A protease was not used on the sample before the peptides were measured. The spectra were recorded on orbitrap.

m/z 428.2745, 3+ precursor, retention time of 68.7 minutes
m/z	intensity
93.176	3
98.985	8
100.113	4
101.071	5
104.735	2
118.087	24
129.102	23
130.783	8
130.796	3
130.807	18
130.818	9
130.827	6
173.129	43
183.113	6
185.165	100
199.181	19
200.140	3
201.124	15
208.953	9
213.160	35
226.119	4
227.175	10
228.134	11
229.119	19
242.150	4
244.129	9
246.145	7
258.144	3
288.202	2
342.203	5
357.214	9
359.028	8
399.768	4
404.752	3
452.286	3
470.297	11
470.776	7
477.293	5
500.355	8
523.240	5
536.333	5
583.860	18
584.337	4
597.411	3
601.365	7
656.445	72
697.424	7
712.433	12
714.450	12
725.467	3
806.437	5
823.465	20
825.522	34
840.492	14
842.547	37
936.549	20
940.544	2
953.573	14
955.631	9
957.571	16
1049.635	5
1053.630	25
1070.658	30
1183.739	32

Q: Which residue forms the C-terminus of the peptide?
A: V, valine.

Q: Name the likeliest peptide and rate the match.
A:
1. VLLDKIKNLQV [98%]

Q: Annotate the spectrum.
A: 101.071 imm(Q) | 118.087 y1 | 185.165 a2 | 199.181 internal-LL-CO | 213.160 b2 | 227.175 internal-LL | 228.134 y2-H2O | 229.119 y2-NH3 | 242.150 internal-LQ | 244.129 internal-DK | 246.145 y2 | 342.203 y3-NH3 | 357.214 internal-LDK | 470.297 internal-LLDK | 470.776 y8-NH3^2 | 583.860 y10-NH3^2 | 584.337 y5-NH3 | 601.365 y5 | 697.424 y6-NH3 | 714.450 y6 | 825.522 y7-NH3 | 842.547 y7 | 940.544 y8-NH3 | 957.571 y8 | 1053.630 y9-NH3 | 1070.658 y9 | 1183.739 y10

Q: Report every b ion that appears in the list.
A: b2.

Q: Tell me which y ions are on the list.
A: y1, y2, y5, y6, y7, y8, y9 and y10.

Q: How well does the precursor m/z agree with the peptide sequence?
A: theoretical_mz=428.2746; error=-0.3 ppm.

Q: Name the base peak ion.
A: The ion at m/z 185.165 is a2, corresponding to the first 2 residues (VL), charge 1+, minus CO.